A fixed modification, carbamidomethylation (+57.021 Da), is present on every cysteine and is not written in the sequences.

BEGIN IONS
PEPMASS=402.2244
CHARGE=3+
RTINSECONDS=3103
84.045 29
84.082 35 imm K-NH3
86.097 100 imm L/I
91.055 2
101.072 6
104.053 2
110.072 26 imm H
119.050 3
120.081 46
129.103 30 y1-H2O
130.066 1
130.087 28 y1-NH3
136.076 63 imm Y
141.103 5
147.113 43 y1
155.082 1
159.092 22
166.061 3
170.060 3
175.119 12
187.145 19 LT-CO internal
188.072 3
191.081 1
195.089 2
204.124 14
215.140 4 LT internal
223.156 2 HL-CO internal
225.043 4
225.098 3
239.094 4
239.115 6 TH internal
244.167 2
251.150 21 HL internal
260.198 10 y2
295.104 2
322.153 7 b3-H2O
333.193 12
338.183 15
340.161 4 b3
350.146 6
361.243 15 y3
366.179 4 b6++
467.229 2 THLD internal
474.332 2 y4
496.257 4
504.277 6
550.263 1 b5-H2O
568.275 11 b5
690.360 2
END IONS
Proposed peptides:
- TTHLDYLTLK (99%)
Bonds covered: 6 of 9; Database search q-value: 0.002; Neutral mass: 1203.651 Da

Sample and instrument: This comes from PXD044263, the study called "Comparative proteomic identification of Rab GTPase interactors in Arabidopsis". The sample was sourced from Arabidopsis thaliana. Sample conditions: strain: Col-0; material: roots; treatment: naphthyl acetic acid; dose: 5 µM; time: 3 days after treatment (17 days growth); medium: 0.3x Murashige and Skoog, 1% sucrose, liquid; extract: anti-GFP co-immunoprecipitation of crosslinked microsomes. Proteins were cut into peptides with trypsin. The peptides were measured on Q Exactive.